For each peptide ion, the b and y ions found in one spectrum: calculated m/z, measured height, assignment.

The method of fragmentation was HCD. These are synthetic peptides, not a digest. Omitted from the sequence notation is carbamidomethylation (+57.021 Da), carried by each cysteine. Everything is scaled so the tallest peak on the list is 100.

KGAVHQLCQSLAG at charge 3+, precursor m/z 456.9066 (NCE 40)
147.08 <100.00> [y2] 186.12 <9.00> [b2] 247.15 <7.00> [b5 2+] 257.16 <5.00> [b3] 260.16 <1.00> [y3]
311.18 <70.02> [b6 2+] 356.23 <17.00> [b4] 367.72 <52.98> [b7 2+] 447.73 <60.01> [b8 2+] 493.29 <37.99> [b5]
511.76 <20.00> [b9 2+] 555.28 <8.00> [b10 2+] 621.35 <32.01> [b6] 734.43 <38.99> [b7] 894.46 <18.01> [b8]
1022.52 <3.00> [b9] 1109.55 <2.00> [b10]

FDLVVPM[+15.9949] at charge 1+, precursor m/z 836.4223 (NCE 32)
166.05 <11.00> [y1] 263.10 <100.00> [b2] 362.17 <18.01> [y3] 376.19 <31.01> [b3] 461.24 <2.00> [y4]
475.26 <8.00> [b4]

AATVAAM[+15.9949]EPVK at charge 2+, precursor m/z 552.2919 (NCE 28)
143.08 <16.00> [b2] 147.11 <6.00> [y1] 244.13 <37.01> [b3] 343.20 <9.00> [b4] 343.23 <11.00> [y3]
381.20 <4.00> [y7 2+] 414.23 <4.00> [b5] 430.73 <10.00> [y8 2+] 481.25 <6.00> [y9 2+] 619.31 <9.00> [y5]
690.35 <36.01> [y6] 761.39 <100.00> [y7] 860.45 <18.99> [y8] 961.50 <9.00> [y9]

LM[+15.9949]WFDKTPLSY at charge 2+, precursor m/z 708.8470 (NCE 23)
182.08 <25.00> [y1] 261.13 <82.62> [b2] 269.11 <89.11> [y2] 382.20 <2.17> [y3] 412.21 <1.09> [y7 2+]
447.21 <23.91> [b3] 479.25 <51.07> [y4] 518.25 <11.96> [b8 2+] 574.79 <27.17> [b9 2+] 578.79 <4.35> [y9 2+]
580.30 <7.61> [y5] 594.27 <11.96> [b4] 618.31 <94.58> [b10 2+] 652.30 <18.48> [y10 2+] 823.42 <29.35> [y7]
837.40 <7.61> [b6] 938.44 <46.73> [b7] 970.49 <30.44> [y8] 1035.50 <3.26> [b8] 1148.58 <67.38> [b9]
1156.57 <100.00> [y9] 1235.61 <9.78> [b10]

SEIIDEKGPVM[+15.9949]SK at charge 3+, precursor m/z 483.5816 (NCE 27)
147.11 <3.00> [y1] 217.08 <58.98> [b2] 234.14 <4.00> [y2] 330.17 <9.00> [b3] 381.18 <4.00> [y3]
381.71 <3.00> [y7 2+] 443.25 <2.00> [b4] 446.23 <12.00> [y8 2+] 503.75 <28.00> [y9 2+] 560.29 <54.00> [y10 2+]
577.30 <6.00> [y5] 616.83 <100.00> [y11 2+] 634.32 <23.00> [y6] 681.35 <8.00> [y12 2+] 762.42 <5.00> [y7]
891.46 <3.00> [y8] 1006.49 <9.00> [y9]

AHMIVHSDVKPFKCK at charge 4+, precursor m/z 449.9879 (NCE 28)
147.11 <12.50> [y1] 209.10 <100.00> [b2] 307.14 <20.84> [y2] 340.14 <25.00> [b3] 340.18 <70.85> [y5 2+]
341.19 <4.17> [y8 3+] 345.18 <25.00> [b6 2+] 388.70 <8.33> [b7 2+] 404.23 <8.33> [y6 2+] 405.88 <4.17> [b11 3+]
415.89 <20.84> [y10 3+] 435.24 <20.84> [y3] 446.21 <66.65> [b8 2+] 448.91 <12.50> [y11 3+] 453.23 <29.17> [b4]
453.77 <45.83> [y7 2+] 486.60 <8.33> [y12 3+] 495.74 <16.66> [b9 2+] 511.28 <12.50> [y8 2+] 530.28 <66.65> [y13 3+]
550.95 <4.17> [b14 3+] 552.30 <41.67> [b5] 554.79 <70.85> [y9 2+] 559.79 <8.33> [b10 2+] 575.97 <16.66> [y14 3+]
582.31 <20.84> [y4] 623.32 <37.50> [y10 2+] 672.86 <29.17> [y11 2+] 679.36 <87.50> [y5] 729.40 <8.33> [y12 2+]

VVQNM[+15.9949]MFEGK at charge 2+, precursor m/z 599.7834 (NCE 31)
147.11 <8.00> [y1] 199.14 <64.99> [b2] 204.13 <56.98> [y2] 327.20 <16.00> [b3] 333.18 <24.00> [y3]
379.66 <5.00> [y6 2+] 441.25 <4.00> [b4] 480.25 <43.99> [y4] 500.71 <24.00> [y8 2+] 550.25 <13.00> [y9 2+]
611.29 <13.00> [y5] 719.32 <1.00> [b6] 758.32 <31.01> [y6] 872.36 <100.00> [y7] 1000.42 <93.99> [y8]
1099.49 <13.00> [y9]

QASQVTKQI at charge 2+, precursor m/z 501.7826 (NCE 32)
132.10 <70.12> [y1] 200.10 <77.00> [b2] 260.16 <88.53> [y2] 287.14 <67.82> [b3] 372.21 <12.65> [b7 2+]
388.26 <91.94> [y3] 415.19 <16.09> [b4] 436.24 <50.59> [b8 2+] 489.30 <100.00> [y4] 514.26 <12.65> [b5]
588.37 <68.95> [y5] 615.31 <16.09> [b6] 716.43 <14.94> [y6] 743.40 <52.88> [b7] 803.46 <82.76> [y7]
871.46 <21.84> [b8] 874.50 <24.13> [y8]

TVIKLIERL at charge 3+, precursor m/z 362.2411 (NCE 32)
201.12 <7.00> [b2] 288.20 <9.00> [y2] 386.26 <21.00> [y6 2+] 417.25 <24.00> [y3] 442.80 <3.00> [y7 2+]
530.33 <64.99> [y4] 643.41 <100.00> [y5] 771.51 <37.01> [y6] 884.59 <1.00> [y7]

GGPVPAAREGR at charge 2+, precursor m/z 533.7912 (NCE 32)
175.12 <11.90> [y1] 212.10 <69.04> [b3] 232.14 <64.31> [y2] 311.17 <21.42> [b4] 361.18 <4.76> [y3]
378.71 <73.83> [y7 2+] 408.22 <2.38> [b5] 428.24 <2.38> [y8 2+] 476.77 <23.80> [y9 2+] 505.28 <9.52> [y10 2+]
517.28 <2.38> [y4] 588.32 <3.57> [y5] 659.36 <4.76> [y6] 706.40 <5.95> [b8] 756.41 <100.00> [y7]
835.44 <39.28> [b9] 855.48 <4.76> [y8] 892.46 <7.14> [b10]

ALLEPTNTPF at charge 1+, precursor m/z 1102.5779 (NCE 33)
185.13 <32.01> [b2] 263.14 <77.00> [y2] 298.21 <41.99> [b3] 364.19 <17.00> [y3] 427.26 <24.00> [b4]
524.31 <7.00> [b5] 676.33 <100.00> [y6] 739.40 <7.00> [b7] 840.45 <30.00> [b8]